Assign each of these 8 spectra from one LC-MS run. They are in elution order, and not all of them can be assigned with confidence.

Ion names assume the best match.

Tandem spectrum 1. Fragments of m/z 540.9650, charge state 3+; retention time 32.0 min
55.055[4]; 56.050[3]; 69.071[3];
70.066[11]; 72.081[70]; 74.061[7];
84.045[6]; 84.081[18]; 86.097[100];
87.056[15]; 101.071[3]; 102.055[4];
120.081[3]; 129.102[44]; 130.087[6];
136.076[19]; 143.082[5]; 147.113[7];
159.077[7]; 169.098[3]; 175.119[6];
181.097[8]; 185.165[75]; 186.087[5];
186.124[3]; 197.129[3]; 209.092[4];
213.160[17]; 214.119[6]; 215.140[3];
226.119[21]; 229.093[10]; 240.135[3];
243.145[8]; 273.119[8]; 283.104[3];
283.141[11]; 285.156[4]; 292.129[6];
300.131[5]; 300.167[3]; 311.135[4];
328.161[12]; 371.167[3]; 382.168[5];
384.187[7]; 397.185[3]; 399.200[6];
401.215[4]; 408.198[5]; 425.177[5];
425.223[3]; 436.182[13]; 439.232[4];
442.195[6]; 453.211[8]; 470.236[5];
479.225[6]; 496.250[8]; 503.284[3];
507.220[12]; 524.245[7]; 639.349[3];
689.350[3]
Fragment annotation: none
Plausible peptides: unassigned

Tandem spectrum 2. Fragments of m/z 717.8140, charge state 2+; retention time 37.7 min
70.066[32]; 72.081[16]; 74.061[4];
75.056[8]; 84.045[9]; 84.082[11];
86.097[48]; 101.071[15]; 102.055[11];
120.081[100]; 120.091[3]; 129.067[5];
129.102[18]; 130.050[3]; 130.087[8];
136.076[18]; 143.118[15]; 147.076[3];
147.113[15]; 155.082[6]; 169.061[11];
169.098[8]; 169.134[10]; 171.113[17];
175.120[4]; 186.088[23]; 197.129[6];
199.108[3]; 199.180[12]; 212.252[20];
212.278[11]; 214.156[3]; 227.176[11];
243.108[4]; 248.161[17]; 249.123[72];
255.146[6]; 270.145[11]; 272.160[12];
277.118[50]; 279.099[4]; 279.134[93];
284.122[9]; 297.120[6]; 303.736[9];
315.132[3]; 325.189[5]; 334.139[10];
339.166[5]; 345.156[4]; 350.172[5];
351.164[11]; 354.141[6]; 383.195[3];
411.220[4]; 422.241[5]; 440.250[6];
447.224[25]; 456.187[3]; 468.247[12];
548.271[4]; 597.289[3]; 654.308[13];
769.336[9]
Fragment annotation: 147.113 -> y(1); 248.161 -> y(2); 411.220 -> y(3); 468.247 -> y(4); 597.289 -> y(5); 654.308 -> y(6); 769.336 -> y(7); 277.118 -> b(2); 334.139 -> b(3); 129.102 -> y(1)-18; 130.087 -> y(1)-17; 249.123 -> a(2); 243.108 -> internal-GQG; 297.120 -> internal-EGQ-18; 315.132 -> internal-EGQ; 74.061 -> immonium T; 84.045 -> immonium E-18; 84.082 -> immonium K-17; 101.071 -> immonium Q; 102.055 -> immonium E; 120.081 -> immonium F; 136.076 -> immonium Y
Plausible peptides: {"FEGQGFN[Deamidated]GEGYTK": 0.90}
Formula: C64H87N15O23; Monoisotopic mass: 1433.6099 Da; Intensity explained: 45%

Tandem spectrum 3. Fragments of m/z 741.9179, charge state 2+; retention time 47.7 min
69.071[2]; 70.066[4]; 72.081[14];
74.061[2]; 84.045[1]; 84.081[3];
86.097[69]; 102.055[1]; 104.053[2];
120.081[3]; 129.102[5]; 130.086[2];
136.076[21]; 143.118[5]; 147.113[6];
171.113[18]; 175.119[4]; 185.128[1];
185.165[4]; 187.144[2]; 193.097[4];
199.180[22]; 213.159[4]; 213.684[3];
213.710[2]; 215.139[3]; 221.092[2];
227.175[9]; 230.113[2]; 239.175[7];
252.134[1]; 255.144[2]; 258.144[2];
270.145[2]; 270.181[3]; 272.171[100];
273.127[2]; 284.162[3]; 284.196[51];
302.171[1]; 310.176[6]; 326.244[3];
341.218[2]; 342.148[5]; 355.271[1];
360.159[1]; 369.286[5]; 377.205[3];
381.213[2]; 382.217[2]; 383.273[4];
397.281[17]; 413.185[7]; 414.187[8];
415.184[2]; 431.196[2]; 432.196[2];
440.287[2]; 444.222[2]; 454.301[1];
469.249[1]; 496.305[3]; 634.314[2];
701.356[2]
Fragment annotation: 175.119 -> y(1); 272.171 -> y(2); 444.222 -> y(4); 701.356 -> y(7); 171.113 -> b(2); 284.196 -> b(3); 397.281 -> b(4); 255.144 -> y(2)-17; 143.118 -> a(2); 369.286 -> a(4); 185.165 -> internal-VI-28; 199.180 -> internal-II-28; 213.159 -> internal-VI; 227.175 -> internal-II; 230.113 -> internal-GAT; 258.144 -> internal-GSI; 270.181 -> internal-IVG; 326.244 -> internal-VII; 70.066 -> immonium P; 72.081 -> immonium V; 74.061 -> immonium T; 86.097 -> immonium L/I
Plausible peptides: {"AVIIVGGATGSIGDPR": 0.45}

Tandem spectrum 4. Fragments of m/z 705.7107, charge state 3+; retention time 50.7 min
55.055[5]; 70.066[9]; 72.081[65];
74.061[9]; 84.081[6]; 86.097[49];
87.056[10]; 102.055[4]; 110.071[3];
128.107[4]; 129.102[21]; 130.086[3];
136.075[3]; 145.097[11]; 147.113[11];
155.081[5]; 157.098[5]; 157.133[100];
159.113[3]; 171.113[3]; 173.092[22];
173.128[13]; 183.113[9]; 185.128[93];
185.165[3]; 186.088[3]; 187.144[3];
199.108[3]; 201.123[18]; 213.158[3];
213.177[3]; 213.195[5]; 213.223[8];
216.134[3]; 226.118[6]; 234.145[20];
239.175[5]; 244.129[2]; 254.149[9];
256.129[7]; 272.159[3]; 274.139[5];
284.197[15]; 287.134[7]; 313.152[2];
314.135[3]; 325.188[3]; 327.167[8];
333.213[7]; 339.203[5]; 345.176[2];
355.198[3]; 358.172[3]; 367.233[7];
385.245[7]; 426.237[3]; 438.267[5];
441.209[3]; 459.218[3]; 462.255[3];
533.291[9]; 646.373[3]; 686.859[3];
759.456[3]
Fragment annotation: 147.113 -> y(1); 74.061 -> y(1)^2; 234.145 -> y(2); 333.213 -> y(3); 462.255 -> y(4); 533.291 -> y(5); 646.373 -> y(6); 759.456 -> y(7); 686.859 -> y(12)^2; 185.128 -> b(2); 284.197 -> b(3); 385.245 -> b(4); 129.102 -> y(1)-18; 130.086 -> y(1)-17; 216.134 -> y(2)-18; 367.233 -> b(4)-18; 438.267 -> b(5)-18; 157.133 -> a(2); 145.097 -> internal-TA-28; 155.081 -> internal-TA-18; 171.113 -> internal-PT-28; 173.092 -> internal-TA; 173.128 -> internal-VT-28; 183.113 -> internal-VT-18; 185.165 -> internal-IV-28; 186.088 -> internal-AN; 199.108 -> internal-PT; 201.123 -> internal-VT; 213.158 -> internal-IV; 226.118 -> internal-ATA-18; 244.129 -> internal-ATA; 254.149 -> internal-VTA-18; 256.129 -> internal-TAT-18; 272.159 -> internal-VTA; 274.139 -> internal-TAT; 287.134 -> internal-TAN; 313.152 -> internal-NPT; 314.135 -> internal-PTD; 345.176 -> internal-TATA; 358.172 -> internal-ATAN; 70.066 -> immonium P; 72.081 -> immonium V; 84.081 -> immonium K-17; 86.097 -> immonium L/I; 87.056 -> immonium N; 102.055 -> immonium E; 110.071 -> immonium H; 136.075 -> immonium Y
Plausible peptides: {"AIVTATANPTDYHLIAEVSK via the M+1 peak": 0.99}
Formula: C94H152N24O31; Monoisotopic mass: 2113.1055 Da; Intensity explained: 90%

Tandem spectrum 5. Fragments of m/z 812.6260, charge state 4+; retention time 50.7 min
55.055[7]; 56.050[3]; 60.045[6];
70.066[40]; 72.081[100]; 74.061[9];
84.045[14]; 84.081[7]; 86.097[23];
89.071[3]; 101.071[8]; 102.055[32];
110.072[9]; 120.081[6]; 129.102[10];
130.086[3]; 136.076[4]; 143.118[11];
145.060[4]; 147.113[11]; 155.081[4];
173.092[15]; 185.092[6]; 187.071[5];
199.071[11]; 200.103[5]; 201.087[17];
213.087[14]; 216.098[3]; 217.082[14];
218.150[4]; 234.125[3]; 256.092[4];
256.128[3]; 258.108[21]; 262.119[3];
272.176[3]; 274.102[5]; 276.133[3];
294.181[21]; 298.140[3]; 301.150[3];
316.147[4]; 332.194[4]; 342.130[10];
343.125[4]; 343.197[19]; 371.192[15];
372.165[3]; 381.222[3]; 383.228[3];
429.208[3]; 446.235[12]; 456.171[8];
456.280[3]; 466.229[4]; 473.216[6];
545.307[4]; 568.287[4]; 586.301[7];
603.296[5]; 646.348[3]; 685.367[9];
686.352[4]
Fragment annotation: 147.113 -> y(1); 74.061 -> y(1)^2; 294.181 -> y(2); 466.229 -> y(4); 603.296 -> y(5); 372.165 -> b(3); 473.216 -> b(4); 586.301 -> b(5); 685.367 -> b(6); 129.102 -> y(1)-18; 130.086 -> y(1)-17; 568.287 -> b(5)-18; 145.060 -> internal-SG; 185.092 -> internal-SP; 187.071 -> internal-GE; 199.071 -> internal-ES-18; 213.087 -> internal-PD; 217.082 -> internal-ES; 234.125 -> internal-NF-28; 256.092 -> internal-SGE-18; 262.119 -> internal-NF; 274.102 -> internal-SGE; 342.130 -> internal-PDE; 456.171 -> internal-PDEN; 60.045 -> immonium S; 70.066 -> immonium P; 72.081 -> immonium V; 84.045 -> immonium E-18; 84.081 -> immonium K-17; 86.097 -> immonium L/I; 102.055 -> immonium E; 110.072 -> immonium H; 120.081 -> immonium F; 136.076 -> immonium Y
Plausible peptides: {"AYHTLVSGESEVPDENFSSPFAAAHHGDFK via the M+1 peak": 0.90}
Formula: C145H204N38O48; Monoisotopic mass: 3245.4690 Da; Intensity explained: 69%

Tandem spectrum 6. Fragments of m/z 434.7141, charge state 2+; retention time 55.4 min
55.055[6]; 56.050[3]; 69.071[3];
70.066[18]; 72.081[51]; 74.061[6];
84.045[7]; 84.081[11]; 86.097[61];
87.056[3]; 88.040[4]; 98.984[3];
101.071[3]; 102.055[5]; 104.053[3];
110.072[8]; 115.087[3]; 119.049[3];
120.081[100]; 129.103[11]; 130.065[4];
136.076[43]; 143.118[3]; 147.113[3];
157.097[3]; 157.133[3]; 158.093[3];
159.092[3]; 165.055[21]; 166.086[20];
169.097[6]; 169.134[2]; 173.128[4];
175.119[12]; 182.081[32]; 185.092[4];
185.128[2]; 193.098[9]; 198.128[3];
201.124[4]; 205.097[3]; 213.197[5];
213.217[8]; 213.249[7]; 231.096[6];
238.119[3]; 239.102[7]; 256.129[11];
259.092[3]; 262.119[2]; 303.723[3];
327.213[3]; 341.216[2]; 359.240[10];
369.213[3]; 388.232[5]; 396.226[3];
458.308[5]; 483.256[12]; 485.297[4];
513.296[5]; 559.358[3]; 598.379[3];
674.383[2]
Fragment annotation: 182.081 -> y(1); 239.102 -> y(2); 185.092 -> b(2); 256.129 -> b(3); 369.213 -> b(4); 483.256 -> b(5); 238.119 -> b(3)-18; 157.097 -> a(2); 341.216 -> a(4); 157.133 -> internal-AL-28; 169.097 -> internal-PA; 185.128 -> internal-AL; 205.097 -> internal-FG; 262.119 -> internal-NF; 396.226 -> internal-PALN; 70.066 -> immonium P; 86.097 -> immonium L/I; 87.056 -> immonium N; 120.081 -> immonium F; 136.076 -> immonium Y
Plausible peptides: {"SPALNFGY": 0.80}

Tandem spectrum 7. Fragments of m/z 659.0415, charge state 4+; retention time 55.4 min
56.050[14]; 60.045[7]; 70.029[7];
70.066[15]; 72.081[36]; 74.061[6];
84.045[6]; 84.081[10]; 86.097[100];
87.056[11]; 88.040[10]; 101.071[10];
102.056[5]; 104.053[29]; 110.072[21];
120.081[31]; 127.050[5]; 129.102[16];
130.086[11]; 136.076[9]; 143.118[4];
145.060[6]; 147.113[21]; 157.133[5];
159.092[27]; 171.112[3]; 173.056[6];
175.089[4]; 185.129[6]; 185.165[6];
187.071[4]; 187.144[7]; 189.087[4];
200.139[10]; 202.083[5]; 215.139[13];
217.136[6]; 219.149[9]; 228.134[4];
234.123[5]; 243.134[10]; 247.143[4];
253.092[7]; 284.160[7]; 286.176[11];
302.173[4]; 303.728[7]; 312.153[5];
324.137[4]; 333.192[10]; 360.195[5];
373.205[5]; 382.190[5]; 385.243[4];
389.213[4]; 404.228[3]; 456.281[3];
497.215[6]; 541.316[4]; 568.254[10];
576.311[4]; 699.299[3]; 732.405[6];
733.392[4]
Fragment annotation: 147.113 -> y(1); 74.061 -> y(1)^2; 333.192 -> y(2); 404.228 -> y(3); 576.311 -> y(5); 732.405 -> y(7); 382.190 -> b(3); 497.215 -> b(4); 568.254 -> b(5); 699.299 -> b(6); 129.102 -> y(1)-18; 130.086 -> y(1)-17; 217.136 -> a(2); 127.050 -> internal-GS-18; 143.118 -> internal-VA-28; 145.060 -> internal-GS; 171.112 -> internal-VA; 173.056 -> internal-DG; 187.071 -> internal-DA; 202.083 -> internal-SN; 228.134 -> internal-GVA; 253.092 -> internal-HD; 60.045 -> immonium S; 72.081 -> immonium V; 84.081 -> immonium K-17; 86.097 -> immonium L/I; 87.056 -> immonium N; 88.040 -> immonium D; 104.053 -> immonium M; 110.072 -> immonium H; 120.081 -> immonium F; 159.092 -> immonium W
Plausible peptides: {"MLHDAMDGN[Deamidated]GSNFADWHGVATAWK via the M+1 peak": 0.70, "MLHDAMDGNGSN[Deamidated]FADWHGVATAWK via the M+1 peak": 0.15}

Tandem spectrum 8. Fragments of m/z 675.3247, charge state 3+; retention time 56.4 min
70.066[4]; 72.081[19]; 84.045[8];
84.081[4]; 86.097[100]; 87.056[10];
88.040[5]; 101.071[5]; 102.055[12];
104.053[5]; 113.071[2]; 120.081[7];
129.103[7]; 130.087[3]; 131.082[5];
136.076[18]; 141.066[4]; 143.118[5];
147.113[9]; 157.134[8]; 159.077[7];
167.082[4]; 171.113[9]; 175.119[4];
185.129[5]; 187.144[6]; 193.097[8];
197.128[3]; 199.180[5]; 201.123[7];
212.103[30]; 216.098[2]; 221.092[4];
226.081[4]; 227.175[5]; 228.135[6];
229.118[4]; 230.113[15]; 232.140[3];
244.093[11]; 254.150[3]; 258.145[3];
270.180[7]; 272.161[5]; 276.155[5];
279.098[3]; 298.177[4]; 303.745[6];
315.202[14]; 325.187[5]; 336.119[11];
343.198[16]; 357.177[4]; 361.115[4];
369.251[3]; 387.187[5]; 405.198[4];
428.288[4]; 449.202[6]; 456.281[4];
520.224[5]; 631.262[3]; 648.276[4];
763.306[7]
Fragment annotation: 147.113 -> y(1); 276.155 -> y(2); 405.198 -> y(3); 520.224 -> y(4); 648.276 -> y(5); 763.306 -> y(6); 159.077 -> b(2); 230.113 -> b(3); 343.198 -> b(4); 456.281 -> b(5); 129.103 -> y(1)-18; 130.087 -> y(1)-17; 258.145 -> y(2)-18; 387.187 -> y(3)-18; 631.262 -> y(5)-17; 141.066 -> b(2)-18; 212.103 -> b(3)-18; 325.187 -> b(4)-18; 131.082 -> a(2); 315.202 -> a(4); 428.288 -> a(5); 143.118 -> internal-LG-28; 157.134 -> internal-AI-28; 171.113 -> internal-LG; 185.129 -> internal-AI; 193.097 -> internal-GY-28; 199.180 -> internal-IL-28; 201.123 -> internal-DL-28; 216.098 -> internal-NE-28; 221.092 -> internal-GY; 226.081 -> internal-NE-18; 227.175 -> internal-IL; 228.135 -> internal-LN; 229.118 -> internal-DL; 244.093 -> internal-NE; 254.150 -> internal-SAI-18; 272.161 -> internal-SAI; 279.098 -> internal-YD; 336.119 -> internal-GYD; 357.177 -> internal-LNE; 449.202 -> internal-LGYD; 84.045 -> immonium E-18; 84.081 -> immonium K-17; 86.097 -> immonium L/I; 87.056 -> immonium N; 88.040 -> immonium D; 101.071 -> immonium Q; 102.055 -> immonium E; 136.076 -> immonium Y
Plausible peptides: {"ASAILGYDLNELDQDEEK via the M+1 peak": 0.99}
Formula: C86H135N21O35; Monoisotopic mass: 2021.9429 Da; Intensity explained: 85%

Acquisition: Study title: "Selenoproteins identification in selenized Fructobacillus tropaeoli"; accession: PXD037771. Organism of origin: Fructobacillus tropaeoli. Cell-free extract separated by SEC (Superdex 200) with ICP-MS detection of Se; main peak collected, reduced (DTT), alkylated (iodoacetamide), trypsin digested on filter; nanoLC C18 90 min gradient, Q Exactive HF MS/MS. The sample: strain: CRL 2034; material: cell-free extract; medium: MRSf; time: 24 h growth; extract: size-exclusion chromatography selenium peak fraction, trypsin digest. Digestion enzyme: trypsin. The measurements used Q Exactive HF as the mass spectrometer and HCD for fragmentation.